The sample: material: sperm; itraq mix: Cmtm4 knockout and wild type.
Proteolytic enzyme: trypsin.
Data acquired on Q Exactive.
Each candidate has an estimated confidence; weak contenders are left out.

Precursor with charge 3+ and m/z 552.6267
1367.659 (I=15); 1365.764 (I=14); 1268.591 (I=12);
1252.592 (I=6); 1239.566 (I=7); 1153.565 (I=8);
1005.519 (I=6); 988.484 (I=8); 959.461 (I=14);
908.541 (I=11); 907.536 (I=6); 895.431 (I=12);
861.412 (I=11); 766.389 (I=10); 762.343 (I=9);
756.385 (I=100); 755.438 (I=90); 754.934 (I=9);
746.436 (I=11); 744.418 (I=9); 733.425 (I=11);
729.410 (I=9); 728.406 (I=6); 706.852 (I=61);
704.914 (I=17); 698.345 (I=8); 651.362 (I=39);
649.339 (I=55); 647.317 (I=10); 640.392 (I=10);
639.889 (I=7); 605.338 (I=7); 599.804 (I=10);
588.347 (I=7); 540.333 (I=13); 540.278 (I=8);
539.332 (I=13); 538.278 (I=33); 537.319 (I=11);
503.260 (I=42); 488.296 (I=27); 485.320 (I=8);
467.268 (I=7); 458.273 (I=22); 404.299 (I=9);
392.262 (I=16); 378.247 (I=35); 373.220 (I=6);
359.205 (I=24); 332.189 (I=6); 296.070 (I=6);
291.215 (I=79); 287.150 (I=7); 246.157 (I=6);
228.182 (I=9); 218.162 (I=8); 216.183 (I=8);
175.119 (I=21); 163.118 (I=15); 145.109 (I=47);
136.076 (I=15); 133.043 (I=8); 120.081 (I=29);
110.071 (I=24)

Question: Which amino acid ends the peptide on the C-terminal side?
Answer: Residue: lysine (K).

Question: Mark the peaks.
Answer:
120.081 Imm-F
133.043 Imm-C(cam)
145.109 tag ion
216.183 a1+
291.215 y1+
359.205 b2+
378.247 y2+
458.273 b3+
503.260 b7++
538.278 y3+
599.804 y8++
605.338 b4+
649.339 y9++
651.362 y4+
698.345 y10-NH3++
706.852 y10++
744.418 b5-NH3+
766.389 y5+
895.431 y6+
988.484 b7-NH3+
1005.519 b7+

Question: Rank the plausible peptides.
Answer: (itraq4)-VDVFREDLC(cam)SK(itraq4) - near certain, 99%

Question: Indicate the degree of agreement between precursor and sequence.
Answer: The expected m/z is 552.6270, making the error -0.6 ppm.

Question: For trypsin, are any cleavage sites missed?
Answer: Yes; the enzyme missed 1, after R5.

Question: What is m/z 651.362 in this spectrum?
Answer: You are looking at y4+ at m/z 651.362, which corresponds to the last 4 residues (LCSK), charge 1+.

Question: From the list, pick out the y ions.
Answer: y1, y2, y3, y4, y5, y6, y8, y9 and y10.